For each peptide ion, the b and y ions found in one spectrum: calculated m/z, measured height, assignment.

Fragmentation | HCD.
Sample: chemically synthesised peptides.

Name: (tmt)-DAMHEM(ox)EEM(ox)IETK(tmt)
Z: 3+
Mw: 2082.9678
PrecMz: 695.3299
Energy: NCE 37
mass/charge int Annotation
342.670 609 b4^2
345.197 130 b1
376.276 400 y1
407.192 979 b5^2
416.234 280 b2
477.323 819 y2
480.709 509 b6^2
545.231 380 b7^2
547.275 999 b3
606.366 989 y3
609.752 450 b8^2
683.270 140 b9^2
684.334 440 b4
719.450 500 y4
739.812 10 b10^2
813.376 290 b5
866.485 80 y5
960.412 20 b6
995.528 30 y6
1089.454 20 b7
1124.571 20 y7
1218.497 20 b8
//

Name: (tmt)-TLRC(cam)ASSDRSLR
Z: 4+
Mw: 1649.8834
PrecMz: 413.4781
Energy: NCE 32
mass/charge int Annotation
175.119 569 y1
266.172 999 y4^2
288.203 360 y2
300.705 240 b3^2
331.218 300 b1
367.201 60 y6^2
375.235 460 y3
380.720 130 b4^2
410.717 460 y7^2
426.226 290 b9^3
440.898 90 y11^3
446.236 619 y8^2
455.237 210 b10^3
459.755 170 b6^2
492.931 240 b11^3
503.271 170 b7^2
526.251 689 y9^2
560.785 829 b8^2
//

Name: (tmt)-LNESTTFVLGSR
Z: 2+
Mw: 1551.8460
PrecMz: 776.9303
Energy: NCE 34
mass/charge int Annotation
175.119 679 y1
262.151 80 y2
319.172 220 y3
343.254 999 b1
432.257 230 y4
531.325 130 y5
586.340 490 b3
673.372 170 b4
678.393 110 y6
774.419 200 b5
779.441 140 y7
875.467 370 b6
880.489 140 y8
967.521 500 y9
1022.536 460 b7
1096.563 180 y10
1121.604 410 b8
1210.606 699 y11
1234.688 190 b9
1291.710 70 b10
1378.742 180 b11
//